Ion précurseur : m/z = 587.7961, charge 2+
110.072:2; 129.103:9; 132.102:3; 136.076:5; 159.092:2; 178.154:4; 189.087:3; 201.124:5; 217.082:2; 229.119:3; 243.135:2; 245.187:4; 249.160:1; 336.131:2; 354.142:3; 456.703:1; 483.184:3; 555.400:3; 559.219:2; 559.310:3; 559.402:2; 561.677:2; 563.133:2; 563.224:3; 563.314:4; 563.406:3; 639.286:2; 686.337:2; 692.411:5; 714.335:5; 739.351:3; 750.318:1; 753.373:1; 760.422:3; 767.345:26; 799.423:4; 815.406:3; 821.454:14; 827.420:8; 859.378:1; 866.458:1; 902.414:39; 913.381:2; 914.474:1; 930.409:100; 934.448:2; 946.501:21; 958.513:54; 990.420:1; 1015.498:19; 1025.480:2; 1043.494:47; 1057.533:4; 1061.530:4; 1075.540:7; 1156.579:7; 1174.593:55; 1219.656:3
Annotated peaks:
mz,ion
110.072,H immonium
132.102,y1
136.076,Y immonium
189.087,a2
217.082,b2
245.187,y2
336.131,b3-H2O
354.142,b3
456.703,b7-H2O²⁺
483.184,b4
639.286,b5
692.411,y5
739.351,a6
750.318,b6-NH3
767.345,b6
821.454,y6
902.414,a7
913.381,b7-NH3
930.409,b7
958.513,y7
1015.498,a8
1025.480,b8-H2O
1043.494,b8
1174.593,precursor
First choice: SEHERQYLL
Confidence: 99%
Formula: C51H79N15O17
Calculated mass: 1173.5778 Da
Explained intensity: 76%
Bonds covered: 7 of 8
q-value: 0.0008
Protein's organism: Homo sapiens
Observed mass: 1173.578 Da
Order not shown by the fragments: S1-E2
Another precursor seems to contribute: VEWNKKEEL [z=2] - b2 229.119, y6 760.422, b7 914.474, y7 946.501, y8 1075.540

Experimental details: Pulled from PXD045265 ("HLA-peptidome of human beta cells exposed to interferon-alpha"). Source organism: Homo sapiens. Recorded for this sample: strain: ECN90 beta-cell line; material: pancreatic beta cells; treatment: interferon-alpha; fraction: even HPLC fractions pool. The peptides under study were measured in the absence of a protease digestion step. Acquired on Q Exactive HF.